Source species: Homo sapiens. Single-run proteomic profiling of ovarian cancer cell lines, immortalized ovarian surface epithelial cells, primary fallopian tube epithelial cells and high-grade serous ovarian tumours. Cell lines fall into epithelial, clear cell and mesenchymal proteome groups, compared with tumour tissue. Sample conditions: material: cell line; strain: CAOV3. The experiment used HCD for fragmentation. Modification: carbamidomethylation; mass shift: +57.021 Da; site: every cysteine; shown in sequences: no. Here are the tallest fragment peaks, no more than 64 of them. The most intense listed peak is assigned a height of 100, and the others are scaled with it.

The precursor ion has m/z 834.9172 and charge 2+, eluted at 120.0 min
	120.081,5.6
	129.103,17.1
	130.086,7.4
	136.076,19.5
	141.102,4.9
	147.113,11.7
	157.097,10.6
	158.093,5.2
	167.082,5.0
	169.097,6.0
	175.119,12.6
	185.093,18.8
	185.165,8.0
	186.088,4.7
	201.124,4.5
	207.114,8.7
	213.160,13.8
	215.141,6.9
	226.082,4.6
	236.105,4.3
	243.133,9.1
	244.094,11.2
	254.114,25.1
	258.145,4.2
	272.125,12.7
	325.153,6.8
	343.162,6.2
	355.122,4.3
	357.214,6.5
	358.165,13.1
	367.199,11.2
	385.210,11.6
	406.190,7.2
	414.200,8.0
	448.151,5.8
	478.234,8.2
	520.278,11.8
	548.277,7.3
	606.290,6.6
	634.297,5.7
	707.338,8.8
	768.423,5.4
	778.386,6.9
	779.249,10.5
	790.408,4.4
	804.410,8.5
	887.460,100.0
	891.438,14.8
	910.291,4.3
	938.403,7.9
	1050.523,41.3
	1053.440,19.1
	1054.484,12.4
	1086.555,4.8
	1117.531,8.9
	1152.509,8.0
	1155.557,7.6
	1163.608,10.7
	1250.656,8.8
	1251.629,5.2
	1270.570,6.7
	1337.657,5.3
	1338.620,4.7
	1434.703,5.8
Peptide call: YAPSSLYPSSLQAER (prob. 99%)
Modifications: none; Monoisotopic mass: 1667.8155 Da; Mass error: +2.6 ppm; Cleavages seen: 5 of 14; Order not fixed by the main ion series: Y1-S5, S9-E14
Assigned peaks: y8 (887.460), y9 (1050.523), PSS-H2O internal (254.114), Y immonium (136.076), PSS internal (272.125), y1 (175.119), PSSL internal (385.210), y10 (1163.608), a2 (207.114), PSSLY internal (548.277), APSS internal (343.162), y1-NH3 (158.093), y7 (790.408)
Likely interfering peptide: NADM(+15.99)SEDMQQDAVDCATQAMEK (3+), giving y1 (147.113), b2 (186.088), b4 (448.151), y4 (478.234), y5 (606.290), y6 (707.338), b7 (779.249), b8 (910.291), y8 (938.403), y9 (1053.440), y10 (1152.509)